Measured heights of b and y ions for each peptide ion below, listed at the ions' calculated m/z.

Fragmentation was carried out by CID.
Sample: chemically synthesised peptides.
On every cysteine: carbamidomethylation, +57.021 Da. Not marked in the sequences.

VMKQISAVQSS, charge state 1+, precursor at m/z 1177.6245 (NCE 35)
487.2697 5 b4
578.2780 1 y6
600.3538 23 b5
687.3858 14 b6
691.3621 5 y7
758.4229 30 b7
819.4207 4 y8
857.4913 100 b8
947.5156 18 y9
985.5499 64 b9
1072.5819 53 b10
1078.5562 2 y10

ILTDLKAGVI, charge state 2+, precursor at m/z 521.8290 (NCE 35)
227.1754 17 b2
231.1703 2 y2
244.1656 2 y5^2
288.1918 2 y3
328.2231 5 b3
358.2211 2 y7^2
359.2289 4 y4
378.2367 1 b7^2
406.7475 4 b8^2
408.7449 10 y8^2
443.2500 24 b4
456.2816 100 b9^2
487.3239 8 y5
556.3341 8 b5
600.4079 15 y6
684.4291 3 b6
715.4349 8 y7
755.4662 1 b7
812.4876 2 b8
816.4825 53 y8
911.5560 44 b9
929.5666 8 y9

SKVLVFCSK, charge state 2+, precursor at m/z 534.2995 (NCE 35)
216.1343 29 b2
234.1448 4 y2
264.1812 1 b5^2
271.1256 1 y4^2
315.2027 26 b3
320.6598 1 y5^2
377.2018 1 y6^2
394.1755 9 y3
428.2867 26 b4
461.2468 3 b8^2
490.7835 8 y8^2
527.3552 35 b5
541.2439 35 y4
640.3123 39 y5
674.4236 7 b6
753.3964 86 y6
834.4542 7 b7
852.4648 100 y7
921.4863 8 b8
980.5598 1 y8

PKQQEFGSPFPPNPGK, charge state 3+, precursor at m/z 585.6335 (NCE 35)
204.1343 1 y2
208.1186 1 y4^2
226.1550 3 b2
241.6397 1 b4^2
301.1870 6 y3
305.1714 24 y6^2
306.1610 1 b5^2
354.2136 2 b3
378.7056 3 y7^2
379.6952 2 b6^2
408.2060 1 b7^2
415.2299 1 y4
427.2320 60 y8^2
451.7220 11 b8^2
470.7480 8 y9^2
482.2722 5 b4
499.2587 2 y10^2
500.2484 9 b9^2
512.2827 11 y5
572.7929 6 y11^2
573.7825 51 b10^2
609.3355 100 y6
611.3148 7 b5
622.3090 4 b11^2
637.3142 1 y12^2
670.8353 1 b12^2
701.3435 1 y13^2
727.8568 13 b13^2
756.4039 16 y7
758.3832 5 b6
765.3728 10 y14^2
776.3832 1 b14^2
804.8939 5 b15^2
815.4046 5 b7
829.4203 1 y15^2
853.4567 29 y8
902.4366 48 b8
940.4887 1 y9
997.5101 2 y10
999.4894 1 b9
1144.5786 1 y11
1146.5579 6 b10
1273.6212 1 y12

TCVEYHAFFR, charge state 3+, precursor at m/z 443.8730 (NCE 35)
175.1190 4 y1
235.1315 1 y3^2
262.0856 11 b2
322.1874 1 y2
339.1795 2 y5^2
361.1540 2 b3
395.6631 5 b6^2
420.7112 16 y6^2
431.1816 2 b7^2
469.2558 3 y3
485.2325 8 y7^2
490.1966 3 b4
504.7158 1 b8^2
534.7667 100 y8^2
540.2929 5 y4
578.2501 1 b9^2
614.7820 11 y9^2
653.2599 1 b5
677.3518 1 y5
790.3188 1 b6
840.4152 1 y6
861.3560 1 b7
969.4577 1 y7
1008.4244 1 b8

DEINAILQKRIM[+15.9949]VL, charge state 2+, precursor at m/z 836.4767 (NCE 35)
245.0768 10 b2
358.1609 10 b3
378.2057 6 y3
452.2758 2 y7^2
472.2038 11 b4
491.2898 6 y4
508.8179 8 y8^2
513.2849 2 b9^2
543.2409 59 b5
565.3599 6 y9^2
591.3355 8 b10^2
600.8785 10 y10^2
647.3909 79 y5
656.3250 35 b6
657.9000 29 y11^2
714.4420 89 y12^2
721.3952 29 b12^2
769.4091 26 b7
770.9294 59 b13^2
775.4858 54 y6
778.9633 97 y13^2
897.4677 9 b8
903.5444 63 y7
1016.6285 100 y8
1025.5626 3 b9
1129.7125 42 y9
1181.6637 21 b10
1200.7496 13 y10
1294.7478 19 b11
1314.7926 18 y11
1427.8767 1 y12
1441.7832 1 b12

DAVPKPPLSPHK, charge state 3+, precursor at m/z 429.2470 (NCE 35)
147.1128 1 y1
187.0713 17 b2
191.1159 1 y3^2
234.6319 1 y4^2
256.1474 1 b5^2
284.1717 1 y2
286.1397 20 b3
291.1739 1 y5^2
304.6738 1 b6^2
339.7003 1 y6^2
353.2001 1 b7^2
381.2245 1 y3
383.1925 1 b4
388.2267 2 y7^2
409.7422 1 b8^2
452.2742 1 y8^2
453.2582 1 b9^2
468.2565 1 y4
500.8005 100 y9^2
501.7846 66 b10^2
511.2875 1 b5
550.3348 24 y10^2
570.3140 1 b11^2
581.3406 1 y5
585.8533 1 y11^2
608.3402 1 b6
678.3933 1 y6
705.3930 1 b7
775.4461 7 y7
818.4771 1 b8
903.5411 1 y8
905.5091 1 b9

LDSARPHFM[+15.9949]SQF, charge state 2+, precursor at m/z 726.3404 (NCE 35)
229.1183 1 b2
294.1448 2 y2
316.1503 3 b3
381.1768 7 y3
387.1874 3 b4
389.2037 1 b7^2
455.1998 1 y7^2
462.7379 5 b8^2
528.2123 15 y4
533.2504 3 y8^2
536.2557 27 b9^2
543.2885 58 b5
568.7689 3 y9^2
579.7717 14 b10^2
612.2849 82 y10^2
640.3413 6 b6
643.8010 100 b11^2
669.7984 10 y11^2
675.2807 21 y5
777.4002 47 b7
812.3396 5 y6
909.3923 61 y7
924.4686 35 b8
1065.4934 5 y8
1071.5040 22 b9
1136.5305 2 y9
1158.5360 7 b10
1223.5626 3 y10
1286.5946 1 b11
1338.5896 1 y11

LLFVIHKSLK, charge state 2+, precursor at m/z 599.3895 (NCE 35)
227.1754 19 b2
260.1969 4 y2
347.2289 23 y3
362.2312 1 b6^2
363.2371 1 y6^2
374.2438 27 b3
412.7713 3 y7^2
426.2787 3 b7^2
469.7947 37 b8^2
473.3122 21 b4
475.3239 16 y4
486.3055 100 y8^2
526.3368 13 b9^2
542.8475 61 y9^2
586.3963 7 b5
612.3828 34 y5
723.4552 17 b6
725.4669 52 y6
824.5353 33 y7
851.5502 23 b7
938.5822 18 b8
971.6036 40 y8
1051.6663 20 b9
1084.6877 2 y9

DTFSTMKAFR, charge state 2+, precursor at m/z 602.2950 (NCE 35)
175.1190 6 y1
217.0819 6 b2
322.1874 13 y2
326.6836 3 y5^2
364.1503 4 b3
377.2074 8 y6^2
393.2245 36 y3
406.1864 2 b7^2
420.7234 32 y7^2
441.7049 2 b8^2
451.1823 8 b4
494.2577 100 y8^2
515.2391 24 b9^2
521.3195 43 y4
544.7815 80 y9^2
552.2300 4 b5
652.3599 49 y5
683.2705 5 b6
753.4076 58 y6
811.3655 2 b7
840.4396 79 y7
882.4026 7 b8
987.5081 21 y8
1029.4709 12 b9
1088.5558 1 y9

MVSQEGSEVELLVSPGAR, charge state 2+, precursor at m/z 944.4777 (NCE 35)
303.1775 1 y3
318.1482 1 b3
400.2303 33 y4
446.2068 1 b4
471.2744 1 y9^2
487.2623 100 y5
575.2494 4 b5
585.3299 1 y11^2
586.3307 29 y6
632.2708 1 b6
657.3566 1 y13^2
699.4148 28 y7
719.3029 1 b7
721.8779 1 y14^2
785.9072 2 y15^2
812.4988 14 y8
829.4232 5 y16^2
848.3455 5 b8
878.9574 1 y17^2
941.5414 1 y9
947.4139 1 b9
1040.6099 12 y10
1076.4564 7 b10
1169.6525 5 y11
1189.5405 13 b11
1256.6844 5 y12
1302.6246 21 b12
1313.7059 12 y13
1401.6930 55 b13
1442.7485 3 y14
1488.7251 19 b14
1570.8071 1 y15
1585.7778 1 b15
1642.7993 1 b16
1657.8391 1 y16
1713.8364 1 b17

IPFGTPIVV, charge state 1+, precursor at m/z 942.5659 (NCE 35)
330.2387 1 y3
358.2125 3 b3
415.2340 3 b4
427.2915 32 y4
516.2817 47 b5
528.3392 4 y5
585.3607 6 y6
613.3344 14 b6
726.4185 35 b7
732.4291 6 y7
825.4869 100 b8
829.4818 25 y8

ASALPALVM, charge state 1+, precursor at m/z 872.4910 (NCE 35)
249.1267 1 y2
343.1976 1 b4
362.2108 1 y3
433.2479 1 y4
440.2504 2 b5
511.2875 14 b6
530.3007 67 y5
624.3715 47 b7
643.3848 7 y6
714.4219 2 y7
723.4399 100 b8
801.4539 1 y8